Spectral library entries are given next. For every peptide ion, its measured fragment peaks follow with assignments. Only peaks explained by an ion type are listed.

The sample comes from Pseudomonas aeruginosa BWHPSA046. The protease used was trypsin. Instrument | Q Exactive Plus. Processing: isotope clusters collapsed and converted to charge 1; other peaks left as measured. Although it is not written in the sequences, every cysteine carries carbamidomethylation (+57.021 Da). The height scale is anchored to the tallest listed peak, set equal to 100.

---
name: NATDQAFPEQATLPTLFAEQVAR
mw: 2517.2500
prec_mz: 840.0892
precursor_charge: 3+
mz: [175.119,181.097,186.088,187.144,199.108,215.139,227.103,228.135,345.225,355.161,426.200,473.285,601.258,602.330,640.333,673.362,730.315,731.304,748.326,820.431,933.512,974.431,1016.544,1034.566,1113.597,1131.614,1244.708,1256.551]
height: [3,2,2,1,4,1,3,2,2,9,3,3,3,2,1,6,4,5,14,21,6,2,7,6,4,100,3,3]
annotation: ["y1","int PT-H2O","b2","int TL-CO","int PT","int TL","int PE","int QV","y3","int PEQ","int PEQA","y4","b6","y5","int PEQATL","y6","b7-H2O","b7-NH3","b7","y7","y8","b9","y9-H2O","y9","y10-H2O","y10","y11","b12-H2O"]
Confidence: 0.99

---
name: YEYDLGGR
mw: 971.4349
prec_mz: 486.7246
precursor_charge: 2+
mz: [102.055,112.087,136.076,158.092,175.119,215.111,265.117,289.161,293.113,402.245,517.271,680.338,791.375,809.375]
height: [12,9,100,10,50,4,46,14,19,17,14,76,5,10]
annotation: ["immonium E","immonium R-NH3","immonium Y","y1-NH3","y1","y2-NH3","a2","y3","b2","y4","y5","y6","y7-H2O","y7"]
Confidence: 0.99

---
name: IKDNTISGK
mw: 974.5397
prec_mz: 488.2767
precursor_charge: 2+
mz: [74.061,84.081,86.097,87.056,101.108,129.102,147.113,204.134,225.161,242.188,291.166,313.114,331.123,357.210,404.254,619.341,734.368,755.397,845.437,862.462,975.550]
height: [3,18,82,4,1,100,5,8,2,3,16,3,4,2,3,4,62,2,15,82,49]
annotation: ["immonium T","immonium K-NH3","immonium L/I","immonium N","immonium K","y1-H2O","y1","y2","b2-NH3","b2","y3","int DNT-H2O","int DNT","b3","y4","y6","y7","b7-NH3","y8-NH3","y8","parent"]
Confidence: 0.99

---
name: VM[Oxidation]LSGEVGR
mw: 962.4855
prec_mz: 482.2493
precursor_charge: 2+
mz: [72.082,84.045,86.097,112.088,158.093,175.120,183.113,201.124,232.141,233.132,247.111,261.128,331.209,348.162,400.717,432.720,517.273,604.305,717.390,800.422,864.425]
height: [27,2,24,2,2,6,8,3,4,9,25,4,5,1,5,2,16,51,100,3,3]
annotation: ["immonium V","immonium E-H2O","immonium L/I","immonium R-NH3","y1-NH3","y1","b2-CH4SO","int LS","y2","int M[Oxidation]L-CO","b2","int M[Oxidation]L","y3","int M[Oxidation]LS","y8-CH4SO^2+","y8^2+","y5","y6","y7","y8-CH4SO","y8"]
Confidence: 0.99